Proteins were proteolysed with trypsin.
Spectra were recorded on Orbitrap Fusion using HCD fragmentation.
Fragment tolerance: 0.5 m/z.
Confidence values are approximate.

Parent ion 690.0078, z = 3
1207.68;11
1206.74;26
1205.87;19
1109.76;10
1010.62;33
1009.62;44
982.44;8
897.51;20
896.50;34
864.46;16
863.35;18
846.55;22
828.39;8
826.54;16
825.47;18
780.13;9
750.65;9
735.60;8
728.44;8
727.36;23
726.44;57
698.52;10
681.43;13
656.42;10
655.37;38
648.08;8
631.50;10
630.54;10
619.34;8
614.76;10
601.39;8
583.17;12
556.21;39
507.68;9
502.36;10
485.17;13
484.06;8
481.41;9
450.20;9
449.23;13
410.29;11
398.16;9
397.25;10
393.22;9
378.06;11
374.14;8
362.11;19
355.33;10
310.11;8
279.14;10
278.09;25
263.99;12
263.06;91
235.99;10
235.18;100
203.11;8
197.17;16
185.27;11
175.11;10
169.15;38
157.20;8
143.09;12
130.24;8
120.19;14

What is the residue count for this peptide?
Number of residues: 19.

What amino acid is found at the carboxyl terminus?
K, lysine.

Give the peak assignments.
278.09 -> y2 +MK, 393.22 -> y3 +D, 197.17 -> y3²⁺, 556.21 -> y4 +Y, 655.37 -> y5 +V, 726.44 -> y6 +A, 825.47 -> y7 +V, 896.50 -> y8 +A, 1009.62 -> y9 +L, 1205.87 -> y11 +PV, 263.06 -> b2 +DF, 362.11 -> b3 +V, 449.23 -> b4 +S, 735.60 -> b7 +DNG, 863.35 -> b8 +Q, 130.24 -> y1-NH3, 698.52 -> b14-H2O²⁺, 235.18 -> a2, 120.19 -> imm(F), 656.42 -> y5 M+1, 727.36 -> y6 M+1, 897.51 -> y8 M+1, 1010.62 -> y9 M+1

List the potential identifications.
{"DFVSDNGQPVLAVAVYDMK": "high"}

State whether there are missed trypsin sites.
No site was missed.